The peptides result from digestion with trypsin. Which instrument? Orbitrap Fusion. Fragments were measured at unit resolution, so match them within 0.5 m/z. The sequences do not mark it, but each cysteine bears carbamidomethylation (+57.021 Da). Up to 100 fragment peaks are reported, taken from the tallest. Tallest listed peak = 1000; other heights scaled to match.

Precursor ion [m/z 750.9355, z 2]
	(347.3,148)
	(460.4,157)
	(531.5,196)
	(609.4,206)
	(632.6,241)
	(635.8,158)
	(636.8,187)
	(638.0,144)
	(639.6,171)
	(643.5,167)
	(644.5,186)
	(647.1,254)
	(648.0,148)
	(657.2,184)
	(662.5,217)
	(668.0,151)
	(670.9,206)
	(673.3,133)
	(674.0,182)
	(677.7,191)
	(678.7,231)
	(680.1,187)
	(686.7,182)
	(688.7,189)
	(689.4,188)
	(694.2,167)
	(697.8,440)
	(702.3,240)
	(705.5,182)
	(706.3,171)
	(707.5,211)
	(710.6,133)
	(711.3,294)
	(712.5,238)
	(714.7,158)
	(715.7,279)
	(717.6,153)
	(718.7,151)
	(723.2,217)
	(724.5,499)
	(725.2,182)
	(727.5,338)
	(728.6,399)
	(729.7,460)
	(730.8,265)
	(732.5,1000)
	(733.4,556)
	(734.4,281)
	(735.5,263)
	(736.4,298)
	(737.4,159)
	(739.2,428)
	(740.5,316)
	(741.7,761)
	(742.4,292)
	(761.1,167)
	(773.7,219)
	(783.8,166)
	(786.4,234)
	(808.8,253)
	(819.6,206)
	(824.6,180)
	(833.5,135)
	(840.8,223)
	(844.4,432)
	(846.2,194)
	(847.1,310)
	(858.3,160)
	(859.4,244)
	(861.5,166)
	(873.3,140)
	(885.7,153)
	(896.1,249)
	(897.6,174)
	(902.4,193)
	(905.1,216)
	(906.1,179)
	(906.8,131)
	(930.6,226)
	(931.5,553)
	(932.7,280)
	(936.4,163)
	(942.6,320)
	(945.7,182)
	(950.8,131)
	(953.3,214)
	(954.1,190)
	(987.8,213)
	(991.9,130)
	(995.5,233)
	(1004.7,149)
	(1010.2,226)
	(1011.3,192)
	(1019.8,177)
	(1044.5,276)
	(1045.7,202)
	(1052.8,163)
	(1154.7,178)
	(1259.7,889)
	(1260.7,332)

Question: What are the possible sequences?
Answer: IQSQLSEALAIISK
ID confidence: 0.99

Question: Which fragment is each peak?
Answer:
- 347.3: y3
- 460.4: y4
- 531.5: y5
- 644.5: y6
- 657.2: b6
- 741.7: p-H2O²⁺
- 786.4: b7
- 844.4: y8
- 931.5: y9
- 932.7: y9 iso1
- 1044.5: y10
- 1045.7: y10 iso1
- 1154.7: b11 or y11-H2O
- 1259.7: y12
- 1260.7: y12 iso1